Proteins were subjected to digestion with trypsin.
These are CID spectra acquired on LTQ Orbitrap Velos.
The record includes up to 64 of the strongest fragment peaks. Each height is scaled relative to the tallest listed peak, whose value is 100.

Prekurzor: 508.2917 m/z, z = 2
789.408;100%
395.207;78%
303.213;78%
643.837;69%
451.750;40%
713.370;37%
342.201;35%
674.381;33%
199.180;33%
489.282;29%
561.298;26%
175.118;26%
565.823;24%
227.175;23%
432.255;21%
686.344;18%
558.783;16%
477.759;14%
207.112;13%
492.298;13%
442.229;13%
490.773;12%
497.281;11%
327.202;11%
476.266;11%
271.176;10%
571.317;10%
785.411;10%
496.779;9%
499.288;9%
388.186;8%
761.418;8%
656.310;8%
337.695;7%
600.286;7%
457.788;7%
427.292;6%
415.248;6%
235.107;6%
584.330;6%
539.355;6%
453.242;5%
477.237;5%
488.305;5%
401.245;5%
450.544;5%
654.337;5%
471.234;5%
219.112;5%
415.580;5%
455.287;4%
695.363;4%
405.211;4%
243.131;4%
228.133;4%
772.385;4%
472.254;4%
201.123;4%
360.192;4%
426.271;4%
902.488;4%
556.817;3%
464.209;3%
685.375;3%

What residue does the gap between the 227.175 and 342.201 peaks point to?
Observed difference: 115.026. Matching residue: aspartate (D). Residue mass: 115.027.

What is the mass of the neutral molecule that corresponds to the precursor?
Result 1014.569 Da; calc: (m/z − 1.00728) × 2.

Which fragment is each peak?
y1 (175.12) | y2 (303.21) | y3 (432.26) | y4 (561.30) | y5 (674.38) | y5^2+ (337.70) | y6 (789.41) | y6^2+ (395.21) | y7 (902.49) | y7^2+ (451.75) | b2 (227.18) | b3 (342.20) | b4 (455.29) | b5 (584.33) | b6 (713.37) | y6-NH3 (772.39) | b6-H2O (695.36) | a2 (199.18) | a4 (427.29) | a6 (685.38) | p-H2O^2+ (499.29) | internal LE (243.13)

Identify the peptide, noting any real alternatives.
LLDLEEKR, 0.99